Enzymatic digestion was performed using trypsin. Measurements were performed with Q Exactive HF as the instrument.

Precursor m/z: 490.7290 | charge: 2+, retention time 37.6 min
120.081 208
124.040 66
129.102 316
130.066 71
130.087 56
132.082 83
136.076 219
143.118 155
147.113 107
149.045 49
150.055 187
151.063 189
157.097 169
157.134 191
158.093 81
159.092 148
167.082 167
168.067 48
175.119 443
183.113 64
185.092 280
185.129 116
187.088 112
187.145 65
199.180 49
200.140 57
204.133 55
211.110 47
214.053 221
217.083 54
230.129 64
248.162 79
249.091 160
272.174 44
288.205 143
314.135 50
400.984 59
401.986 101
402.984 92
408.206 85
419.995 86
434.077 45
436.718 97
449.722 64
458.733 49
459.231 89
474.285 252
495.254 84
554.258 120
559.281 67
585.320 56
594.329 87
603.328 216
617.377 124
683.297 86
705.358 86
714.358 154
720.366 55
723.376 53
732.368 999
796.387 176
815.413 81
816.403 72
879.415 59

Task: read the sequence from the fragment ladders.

The precursor at m/z 490.7290 with charge 2+ has a neutral mass of 979.443 Da.

Reading from the C-terminal end, the y series starts at water plus a proton (19.018):
y1 175.119: +156.101 = R
y2 288.205: +113.086 = L/I
y3 474.285: +186.080 = W
y4 603.328: +129.043 = E
y5 732.368: +129.040 = E
y6 879.415: +147.047 = M(+15.99)
Whole peptide (MH+) minus the last y ion: 101.04 = T

Match = TM(+15.99)EEWLR, mass (calc.) = 979.443 Da. The masses do not tell L from I, so that choice is not read from the ladders.

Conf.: high, 99%
Fragment assignments:
175.119 y1
288.205 y2
474.285 y3
603.328 y4
732.368 y5
879.415 y6
249.091 b2
158.093 y1-NH3
585.320 y4-H2O
714.358 y5-H2O
815.413 y6-CH4SO
185.092 b2-CH4SO
314.135 b3-CH4SO
458.733 prec-CH4SO^2
159.092 imm W